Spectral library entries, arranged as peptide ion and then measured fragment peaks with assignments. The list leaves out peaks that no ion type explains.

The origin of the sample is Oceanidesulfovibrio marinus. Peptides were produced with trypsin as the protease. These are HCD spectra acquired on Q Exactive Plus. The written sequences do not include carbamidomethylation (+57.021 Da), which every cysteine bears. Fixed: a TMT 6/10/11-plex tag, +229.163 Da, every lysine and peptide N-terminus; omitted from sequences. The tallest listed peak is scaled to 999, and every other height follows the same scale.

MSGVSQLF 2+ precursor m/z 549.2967
101.071 250 Imm-Q
104.053 169 Imm-M
120.081 670 Imm-F
166.086 571 y1
230.170 882 tag ion
279.170 300 y2
333.216 115 a1
361.210 310 b1
389.219 33 y3-H2O
407.225 59 y3
448.242 92 b2
505.263 801 b3
576.337 193 a4
604.332 953 b4
673.354 332 b5-H2O
691.364 377 b5
791.428 225 a6
801.412 255 b6-H2O
819.422 999 b6
932.503 62 b7
Confidence: near certain

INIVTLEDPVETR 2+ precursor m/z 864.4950
158.092 62 y1-NH3
175.119 463 y1
230.170 717 tag ion
276.166 190 y2
315.259 104 a1
343.254 247 b1
457.297 92 b2
542.386 63 a3
570.381 98 b3
601.330 999 y5
669.449 124 b4
855.978 56 p-NH3²⁺
1127.652 379 b8
Confidence: near certain